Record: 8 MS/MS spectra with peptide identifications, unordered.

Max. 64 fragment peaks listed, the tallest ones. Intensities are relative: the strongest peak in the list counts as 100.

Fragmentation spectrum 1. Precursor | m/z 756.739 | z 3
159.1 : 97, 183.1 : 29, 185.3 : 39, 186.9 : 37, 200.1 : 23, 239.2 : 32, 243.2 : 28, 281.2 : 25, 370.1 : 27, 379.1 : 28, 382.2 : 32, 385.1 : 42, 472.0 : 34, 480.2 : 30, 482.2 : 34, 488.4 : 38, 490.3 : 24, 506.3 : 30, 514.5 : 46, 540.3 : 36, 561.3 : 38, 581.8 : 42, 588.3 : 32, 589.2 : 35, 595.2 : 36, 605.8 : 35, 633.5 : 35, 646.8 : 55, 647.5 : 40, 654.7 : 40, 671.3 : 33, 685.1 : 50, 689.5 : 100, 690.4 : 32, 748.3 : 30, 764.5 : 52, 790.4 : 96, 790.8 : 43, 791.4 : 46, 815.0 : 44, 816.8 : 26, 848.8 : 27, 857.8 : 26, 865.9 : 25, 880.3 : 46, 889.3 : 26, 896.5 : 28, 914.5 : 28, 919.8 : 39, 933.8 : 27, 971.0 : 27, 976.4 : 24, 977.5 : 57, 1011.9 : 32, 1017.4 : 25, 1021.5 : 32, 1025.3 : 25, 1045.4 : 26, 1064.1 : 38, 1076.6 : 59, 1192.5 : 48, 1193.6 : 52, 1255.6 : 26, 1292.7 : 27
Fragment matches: {"490.3": "y4", "561.3": "y5 +A", "281.2": "y5^2", "689.5": "y7 +GA", "790.4": "y8 +T", "976.4": "y9 +W", "1192.5": "y11 +SE", "595.2": "b5", "482.2": "b9^2", "1076.6": "b10 +I", "1292.7": "b12 +SE", "646.8": "b12^2", "183.1": "b2-H2O", "159.1": "immonium W", "690.4": "y7+i"}
Best match: VTHKETLGPISEWTGAAITTR
Confidence: 0.90

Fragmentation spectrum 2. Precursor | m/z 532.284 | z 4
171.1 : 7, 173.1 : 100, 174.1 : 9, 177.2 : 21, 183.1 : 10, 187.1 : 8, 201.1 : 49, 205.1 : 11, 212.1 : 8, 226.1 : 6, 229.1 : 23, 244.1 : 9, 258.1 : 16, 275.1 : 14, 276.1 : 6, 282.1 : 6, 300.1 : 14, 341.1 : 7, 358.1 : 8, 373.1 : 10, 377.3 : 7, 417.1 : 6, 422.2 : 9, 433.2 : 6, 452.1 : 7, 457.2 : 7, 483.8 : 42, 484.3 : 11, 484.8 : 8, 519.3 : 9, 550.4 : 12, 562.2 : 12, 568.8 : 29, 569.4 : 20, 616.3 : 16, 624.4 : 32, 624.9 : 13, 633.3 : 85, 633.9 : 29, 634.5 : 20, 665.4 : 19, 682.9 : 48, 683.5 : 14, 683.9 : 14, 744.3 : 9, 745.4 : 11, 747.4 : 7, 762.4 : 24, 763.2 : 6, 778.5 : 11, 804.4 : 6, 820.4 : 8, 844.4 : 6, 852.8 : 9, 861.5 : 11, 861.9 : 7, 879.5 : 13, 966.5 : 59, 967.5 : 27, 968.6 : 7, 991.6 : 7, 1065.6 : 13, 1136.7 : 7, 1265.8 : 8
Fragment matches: {"275.1": "y2 +KK", "422.2": "y3 +F", "550.4": "y4 +K", "665.4": "y5 +D", "778.5": "y6 +L", "879.5": "y7 +T", "966.5": "y8 +S", "483.8": "y8^2", "1065.6": "y9 +V", "1136.7": "y10 +A", "568.8": "y10^2", "1265.8": "y11 +E", "682.9": "y12^2 +V", "747.4": "y13^2 +E", "804.4": "y14^2 +N", "861.9": "y15^2 +N", "201.1": "b2 +SL", "258.1": "b3 +G", "519.3": "b5 +FN", "762.4": "b7 +NE", "624.4": "b12^2", "183.1": "b2-H2O", "744.3": "b7-H2O", "745.4": "b7-NH3", "173.1": "a2", "377.3": "a4", "633.3": "y11^2 or b6", "763.2": "b7+i", "967.5": "y8+i"}
Best match: SLGFNNEVEAVSTLDKFKK
Confidence: 0.99

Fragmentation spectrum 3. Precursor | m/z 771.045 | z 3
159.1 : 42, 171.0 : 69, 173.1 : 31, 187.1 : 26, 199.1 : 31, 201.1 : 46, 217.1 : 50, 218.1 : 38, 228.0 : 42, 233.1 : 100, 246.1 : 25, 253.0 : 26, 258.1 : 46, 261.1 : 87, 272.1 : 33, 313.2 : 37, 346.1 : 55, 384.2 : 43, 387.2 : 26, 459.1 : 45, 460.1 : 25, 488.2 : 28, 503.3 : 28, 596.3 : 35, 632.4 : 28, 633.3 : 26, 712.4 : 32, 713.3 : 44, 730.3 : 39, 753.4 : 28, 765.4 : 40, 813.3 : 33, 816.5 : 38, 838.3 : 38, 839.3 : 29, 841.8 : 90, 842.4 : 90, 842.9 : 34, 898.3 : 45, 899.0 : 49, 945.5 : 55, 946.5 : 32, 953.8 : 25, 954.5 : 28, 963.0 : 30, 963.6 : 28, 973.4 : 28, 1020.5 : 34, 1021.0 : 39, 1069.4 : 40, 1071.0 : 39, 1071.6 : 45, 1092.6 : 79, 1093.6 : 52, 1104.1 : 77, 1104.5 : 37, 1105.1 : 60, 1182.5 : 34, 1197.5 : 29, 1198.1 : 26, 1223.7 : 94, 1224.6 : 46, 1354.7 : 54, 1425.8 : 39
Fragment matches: {"503.3": "y4", "632.4": "y5 +E", "816.5": "y7 +AL", "945.5": "y8 +E", "1092.6": "y9 +F", "1223.7": "y10 +M", "1354.7": "y11 +M", "1425.8": "y12 +A", "713.3": "y12^2", "813.3": "y14^2 +AE", "842.4": "y15^2 +G", "898.3": "y16^2 +L", "963.0": "y17^2 +E", "1020.5": "y18^2 +D", "1071.0": "y19^2 +T", "171.0": "b2 +GL", "272.1": "b3 +T", "387.2": "b4 +D", "488.2": "a5", "946.5": "y8+i", "1093.6": "y9+i", "1224.6": "y10+i"}
Best match: GLTDELGAEAMMFEALEKVEK
Confidence: 0.99

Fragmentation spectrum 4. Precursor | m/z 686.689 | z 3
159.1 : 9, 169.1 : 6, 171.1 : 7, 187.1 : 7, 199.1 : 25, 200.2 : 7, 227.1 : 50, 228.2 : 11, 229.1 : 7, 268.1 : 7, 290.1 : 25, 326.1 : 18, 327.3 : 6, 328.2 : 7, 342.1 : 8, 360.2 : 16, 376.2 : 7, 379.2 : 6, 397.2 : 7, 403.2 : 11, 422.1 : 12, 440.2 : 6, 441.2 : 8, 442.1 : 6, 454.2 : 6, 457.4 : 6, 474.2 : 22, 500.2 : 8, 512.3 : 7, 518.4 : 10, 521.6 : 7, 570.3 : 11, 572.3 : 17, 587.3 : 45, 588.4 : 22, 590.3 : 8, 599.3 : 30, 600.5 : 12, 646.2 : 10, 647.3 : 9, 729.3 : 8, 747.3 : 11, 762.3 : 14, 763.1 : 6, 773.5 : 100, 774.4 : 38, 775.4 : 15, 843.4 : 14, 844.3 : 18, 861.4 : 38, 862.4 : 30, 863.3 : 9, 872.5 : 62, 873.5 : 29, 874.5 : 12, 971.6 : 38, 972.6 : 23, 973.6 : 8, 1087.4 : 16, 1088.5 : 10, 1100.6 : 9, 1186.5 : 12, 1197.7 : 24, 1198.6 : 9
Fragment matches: {"360.2": "y3 +NVK", "474.2": "y4 +N", "587.3": "y5 +L", "773.5": "y7 +SV", "872.5": "y8 +V", "971.6": "y9 +V", "1100.6": "y10 +E", "1197.7": "y11 +P", "599.3": "y11^2", "290.1": "b3 +AAM[Oxidation]", "403.2": "b4 +L", "646.2": "b6 +DQ", "747.3": "b7 +T", "861.4": "b8 +N", "1087.4": "b10 +PE", "1186.5": "b11 +V", "570.3": "y5-NH3", "590.3": "y11-H2O^2", "500.2": "b5-H2O", "729.3": "b7-H2O", "843.4": "b8-H2O", "844.3": "b8-NH3", "588.4": "y5+i", "774.4": "y7+i", "873.5": "y8+i", "972.6": "y9+i", "1088.5": "b10+i", "1198.6": "y11+i"}
Best match: AAM[Oxidation]LDQTNPEVVSVLNNVK
Confidence: 0.99

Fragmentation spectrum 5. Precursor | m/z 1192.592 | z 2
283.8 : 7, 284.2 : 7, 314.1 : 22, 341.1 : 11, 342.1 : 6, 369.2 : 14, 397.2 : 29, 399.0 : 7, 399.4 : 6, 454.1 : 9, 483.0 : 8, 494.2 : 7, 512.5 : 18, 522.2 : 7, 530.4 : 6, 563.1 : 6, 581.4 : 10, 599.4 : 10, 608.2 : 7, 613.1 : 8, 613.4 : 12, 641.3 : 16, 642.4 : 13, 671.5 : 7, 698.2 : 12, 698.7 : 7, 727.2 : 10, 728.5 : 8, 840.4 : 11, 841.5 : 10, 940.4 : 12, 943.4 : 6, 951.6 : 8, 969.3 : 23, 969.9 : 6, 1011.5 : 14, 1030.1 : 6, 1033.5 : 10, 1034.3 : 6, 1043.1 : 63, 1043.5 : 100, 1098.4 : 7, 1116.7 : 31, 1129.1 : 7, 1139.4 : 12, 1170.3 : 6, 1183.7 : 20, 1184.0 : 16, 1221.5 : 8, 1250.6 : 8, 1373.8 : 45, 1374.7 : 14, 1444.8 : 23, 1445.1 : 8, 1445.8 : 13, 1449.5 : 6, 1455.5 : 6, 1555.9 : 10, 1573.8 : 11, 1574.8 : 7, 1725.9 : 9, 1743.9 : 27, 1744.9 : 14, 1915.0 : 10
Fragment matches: {"284.2": "y2 +HK", "341.1": "y3 +G", "599.4": "y5 +EE", "727.2": "y6 +K", "840.4": "y7 +L", "969.3": "y8 +E", "1116.7": "y9 +F", "1373.8": "y12 +GTV", "1444.8": "y13 +A", "1573.8": "y14 +E", "1743.9": "y16 +GL", "1043.1": "y19^2 +PPF", "397.2": "b4", "494.2": "b5 +P", "641.3": "b6 +F", "698.2": "b7 +G", "940.4": "b9 +LE", "1011.5": "b10 +A", "1915.0": "b18", "581.4": "y5-H2O", "951.6": "y8-H2O", "1555.9": "y14-H2O", "1725.9": "y16-H2O", "1034.3": "y19-H2O^2", "1250.6": "b13-H2O", "369.2": "a4", "613.4": "a6", "1183.7": "p-H2O^2", "1374.7": "y12+i", "1574.8": "y14+i", "1744.9": "y16+i"}
Best match: [Gln->pyro-Glu]-QTSPPFGLEAGTVFELKEEGHK
Confidence: 0.99

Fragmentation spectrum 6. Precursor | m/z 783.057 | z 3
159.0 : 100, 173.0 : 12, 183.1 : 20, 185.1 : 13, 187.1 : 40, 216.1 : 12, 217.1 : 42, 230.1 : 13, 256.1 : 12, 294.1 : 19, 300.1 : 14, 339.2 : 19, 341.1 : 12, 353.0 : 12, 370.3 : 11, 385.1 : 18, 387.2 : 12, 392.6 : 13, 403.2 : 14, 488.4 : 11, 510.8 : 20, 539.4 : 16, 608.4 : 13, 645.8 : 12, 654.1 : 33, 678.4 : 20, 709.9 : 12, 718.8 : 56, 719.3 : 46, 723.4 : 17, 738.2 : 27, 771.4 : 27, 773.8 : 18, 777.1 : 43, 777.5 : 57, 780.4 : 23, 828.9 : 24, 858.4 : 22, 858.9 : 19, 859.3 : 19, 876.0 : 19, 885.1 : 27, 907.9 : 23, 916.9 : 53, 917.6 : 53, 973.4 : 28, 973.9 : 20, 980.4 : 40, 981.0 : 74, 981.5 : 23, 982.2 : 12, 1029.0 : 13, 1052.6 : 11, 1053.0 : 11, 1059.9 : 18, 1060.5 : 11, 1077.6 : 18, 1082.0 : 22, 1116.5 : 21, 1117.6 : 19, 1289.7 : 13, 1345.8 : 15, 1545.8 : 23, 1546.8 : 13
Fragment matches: {"341.1": "y3 +GHK", "1116.5": "y9", "1345.8": "y12 +GTA", "1545.8": "y14 +EA", "773.8": "y14^2", "858.4": "y16^2 +GL", "980.4": "y18^2 +PF", "654.1": "y18^3", "1059.9": "y20^2 +SA", "230.1": "b2 +QT", "159.0": "b3^2 +S", "370.3": "b4-H2O", "300.1": "b3-NH3 or y5^2", "777.5": "p-H2O^3", "1117.6": "y9+i", "1546.8": "y14+i"}
Best match: QTSAPFGLEAGTAFELKEEGHK
Confidence: 0.90
Protein's organism: Arabidopsis thaliana

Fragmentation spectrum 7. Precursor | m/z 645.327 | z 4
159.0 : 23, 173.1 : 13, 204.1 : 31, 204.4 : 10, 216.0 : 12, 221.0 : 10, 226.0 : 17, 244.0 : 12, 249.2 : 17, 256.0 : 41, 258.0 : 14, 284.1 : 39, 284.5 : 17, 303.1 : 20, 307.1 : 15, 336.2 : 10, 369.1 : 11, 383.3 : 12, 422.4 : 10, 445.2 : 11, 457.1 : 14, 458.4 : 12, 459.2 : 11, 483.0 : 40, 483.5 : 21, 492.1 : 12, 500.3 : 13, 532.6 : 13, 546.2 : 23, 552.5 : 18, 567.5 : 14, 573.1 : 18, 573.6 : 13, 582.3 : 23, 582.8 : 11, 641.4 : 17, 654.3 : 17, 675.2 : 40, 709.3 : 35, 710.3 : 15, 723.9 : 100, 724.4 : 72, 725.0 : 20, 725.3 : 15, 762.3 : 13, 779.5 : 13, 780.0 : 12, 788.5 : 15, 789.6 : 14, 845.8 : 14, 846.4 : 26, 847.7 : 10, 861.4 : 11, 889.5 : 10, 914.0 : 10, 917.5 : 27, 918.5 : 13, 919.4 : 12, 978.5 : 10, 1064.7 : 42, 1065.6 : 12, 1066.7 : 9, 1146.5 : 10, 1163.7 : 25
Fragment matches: {"204.1": "y2 +GK", "303.1": "y3 +V", "709.3": "y7", "846.4": "y8 +H", "917.5": "y9 +A", "1064.7": "y10 +F", "1163.7": "y11 +V", "582.3": "y11^2", "675.2": "y12^2 +W", "723.9": "y13^2 +P", "483.0": "y13^3", "788.5": "y14^2 +E", "845.8": "y15^2 +N", "641.4": "b5", "889.5": "b7 +TF", "159.0": "immonium W", "710.3": "y7+i", "918.5": "y9+i", "1065.6": "y10+i"}
Best match: VKNWITFNEPWVFAHAGYDVGK
Confidence: 0.99

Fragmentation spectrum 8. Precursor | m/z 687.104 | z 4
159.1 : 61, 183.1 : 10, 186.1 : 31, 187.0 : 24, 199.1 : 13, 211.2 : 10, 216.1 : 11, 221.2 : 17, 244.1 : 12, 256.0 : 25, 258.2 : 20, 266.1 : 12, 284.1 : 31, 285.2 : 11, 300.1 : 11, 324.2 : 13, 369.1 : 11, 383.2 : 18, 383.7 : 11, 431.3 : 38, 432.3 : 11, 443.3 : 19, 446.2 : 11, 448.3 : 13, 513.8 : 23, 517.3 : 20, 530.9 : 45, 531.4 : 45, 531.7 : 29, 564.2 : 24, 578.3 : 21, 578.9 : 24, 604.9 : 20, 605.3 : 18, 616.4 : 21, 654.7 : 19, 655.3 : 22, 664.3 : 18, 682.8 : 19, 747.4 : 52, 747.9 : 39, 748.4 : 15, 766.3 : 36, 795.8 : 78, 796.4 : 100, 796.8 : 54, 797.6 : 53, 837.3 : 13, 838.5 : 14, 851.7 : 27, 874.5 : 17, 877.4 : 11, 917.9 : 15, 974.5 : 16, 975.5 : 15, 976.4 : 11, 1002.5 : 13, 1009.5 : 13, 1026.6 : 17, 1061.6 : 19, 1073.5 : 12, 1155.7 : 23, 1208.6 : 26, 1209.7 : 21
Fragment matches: {"431.3": "y4", "216.1": "y4^2", "766.3": "y7 +GYD", "837.3": "y8 +A", "974.5": "y9 +H", "1061.6": "y10 +S", "1208.6": "y11 +F", "604.9": "y11^2", "654.7": "y12^2 +V", "747.4": "y13^2 +W", "796.4": "y14^2 +P", "530.9": "y14^3", "917.9": "y16^2 +NE", "183.1": "b3^2 +VKH", "664.3": "b5 +WI", "1026.6": "b8 +TFN", "513.8": "b8^2", "1155.7": "b9 +E", "578.3": "b9^2", "258.2": "y2-NH3", "211.2": "b2-NH3", "1009.5": "b8-NH3", "383.7": "y7^2 or b6^2", "682.8": "p-H2O^4", "159.1": "immonium W", "432.3": "y4+i", "1209.7": "y11+i"}
Best match: VKHWITFNEPWVFSHAGYDVGKK
Confidence: 0.99

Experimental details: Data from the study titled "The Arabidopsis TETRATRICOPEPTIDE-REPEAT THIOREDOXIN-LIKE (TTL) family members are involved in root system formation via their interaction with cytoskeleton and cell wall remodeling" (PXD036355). Organism of origin: Arabidopsis thaliana. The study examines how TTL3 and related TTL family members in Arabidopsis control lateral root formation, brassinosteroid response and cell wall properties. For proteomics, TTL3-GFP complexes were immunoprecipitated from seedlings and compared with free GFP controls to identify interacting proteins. Cleavage enzyme: trypsin. Instrument used: Orbitrap Fusion. Fragment tolerance: 0.5 m/z.